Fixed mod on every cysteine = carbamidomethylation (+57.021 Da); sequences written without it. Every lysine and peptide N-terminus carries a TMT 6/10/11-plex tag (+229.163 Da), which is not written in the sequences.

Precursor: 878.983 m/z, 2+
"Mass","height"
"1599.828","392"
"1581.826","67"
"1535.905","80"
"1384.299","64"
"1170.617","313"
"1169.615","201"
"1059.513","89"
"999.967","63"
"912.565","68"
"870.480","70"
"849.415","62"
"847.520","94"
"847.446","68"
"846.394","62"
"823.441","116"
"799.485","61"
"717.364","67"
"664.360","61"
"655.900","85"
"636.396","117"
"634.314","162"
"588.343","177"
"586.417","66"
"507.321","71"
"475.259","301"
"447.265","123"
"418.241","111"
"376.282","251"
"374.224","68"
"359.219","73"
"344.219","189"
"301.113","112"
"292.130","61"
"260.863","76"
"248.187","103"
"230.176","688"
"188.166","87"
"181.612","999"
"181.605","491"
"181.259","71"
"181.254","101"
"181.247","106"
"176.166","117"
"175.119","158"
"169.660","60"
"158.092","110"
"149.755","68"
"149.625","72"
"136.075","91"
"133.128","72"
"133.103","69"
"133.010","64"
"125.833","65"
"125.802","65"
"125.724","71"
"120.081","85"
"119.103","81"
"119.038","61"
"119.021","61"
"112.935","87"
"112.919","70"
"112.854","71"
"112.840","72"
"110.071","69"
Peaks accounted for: y(1)-NH3 (158.092) | y(1) (175.119) | y(4) (418.241) | a(2) (447.265) | b(2) (475.259) | b(3) (588.343) | y(6) (634.314) | y(8) (846.394) | y(11) (1169.615)
Rank 1: NMLPLLPDSEGSVR
Posterior probability: 99%
Elemental formula: C73[13C]4H130N19[15N]O24S; Calculated mass: 1755.9392 Da; Share of listed intensity explained: 17%; Backbone bonds with an ion: 6 of 13; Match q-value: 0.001; From protein: USG-1 protein (usg, P08390); Organism: Escherichia coli; Residues whose order the peaks leave open: N1-M2, P4-L6, P7-D8, S9-E10, G11-V13

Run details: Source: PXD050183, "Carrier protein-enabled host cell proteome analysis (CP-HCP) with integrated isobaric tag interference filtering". Organism(s): Escherichia coli. Conditions of this sample: strain: DH5-alpha; material: cell lysate digest; medium: LB broth. Proteins were proteolysed with trypsin. Fragment spectra were generated by HCD and measured on Orbitrap Fusion.